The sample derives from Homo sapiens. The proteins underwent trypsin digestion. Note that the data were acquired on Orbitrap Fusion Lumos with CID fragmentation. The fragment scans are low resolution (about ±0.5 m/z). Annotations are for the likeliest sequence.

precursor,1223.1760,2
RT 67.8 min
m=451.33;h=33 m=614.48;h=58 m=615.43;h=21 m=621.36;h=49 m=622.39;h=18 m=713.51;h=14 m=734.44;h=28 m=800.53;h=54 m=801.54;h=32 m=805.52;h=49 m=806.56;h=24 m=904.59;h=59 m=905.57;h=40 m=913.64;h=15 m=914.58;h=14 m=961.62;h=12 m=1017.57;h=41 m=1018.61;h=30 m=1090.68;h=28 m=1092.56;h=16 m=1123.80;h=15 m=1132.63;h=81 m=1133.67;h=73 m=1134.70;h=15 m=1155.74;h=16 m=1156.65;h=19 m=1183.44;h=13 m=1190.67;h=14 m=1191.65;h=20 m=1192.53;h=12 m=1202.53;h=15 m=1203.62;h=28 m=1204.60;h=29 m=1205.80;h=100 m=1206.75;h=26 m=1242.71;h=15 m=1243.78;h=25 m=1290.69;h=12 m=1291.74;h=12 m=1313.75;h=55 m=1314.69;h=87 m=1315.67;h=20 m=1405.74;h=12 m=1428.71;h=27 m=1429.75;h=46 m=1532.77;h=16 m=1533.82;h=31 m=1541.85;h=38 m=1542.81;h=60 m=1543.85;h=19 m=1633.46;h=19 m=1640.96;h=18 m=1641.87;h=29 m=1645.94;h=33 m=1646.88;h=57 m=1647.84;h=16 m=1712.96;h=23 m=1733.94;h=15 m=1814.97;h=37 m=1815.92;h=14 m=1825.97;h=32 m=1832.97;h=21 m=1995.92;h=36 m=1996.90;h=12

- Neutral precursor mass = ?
  2444.337 Da. Working: subtract the proton mass 1.00728 from the m/z, then multiply by 2.

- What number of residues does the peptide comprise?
  17 residues in total.

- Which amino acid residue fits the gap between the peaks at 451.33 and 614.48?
  Measured gap 163.15 versus residue mass 163.06: a match to tyrosine (Y).

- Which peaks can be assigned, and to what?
  y1 (451.33), y2 (614.48), y2 isotope (615.43), b3 (621.36), b3 isotope (622.39), y3 (713.51), b4 (734.44), y4 (800.53), y4 isotope (801.54), b5 (805.52), b5 isotope (806.56), b6 (904.59), b6 isotope (905.57), y5 (913.64), y15-H2O 2+ (961.62), b7 (1017.57), b7 isotope (1018.61), b8 (1132.63), b8 isotope (1133.67), y7 (1155.74), b9 (1203.62), y8 (1242.71), b10 (1290.69), b10 isotope (1291.74), y9 (1313.75), y10 (1428.71), b12 (1532.77), y11 (1541.85), y12 (1640.96), b13 (1645.94), b15-NH3 (1814.97), b15-NH3 isotope (1815.92)

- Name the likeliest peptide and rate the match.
  (+304.21)-SNDLAVLDASNQISVYK(+304.21) 99%

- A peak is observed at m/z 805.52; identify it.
  The signal at m/z 805.52 corresponds to b5, namely the first 5 residues (SNDLA), charge 1+.

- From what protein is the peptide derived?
  Elongator complex protein 1 (ELP1, O95163), residues 436 to 452.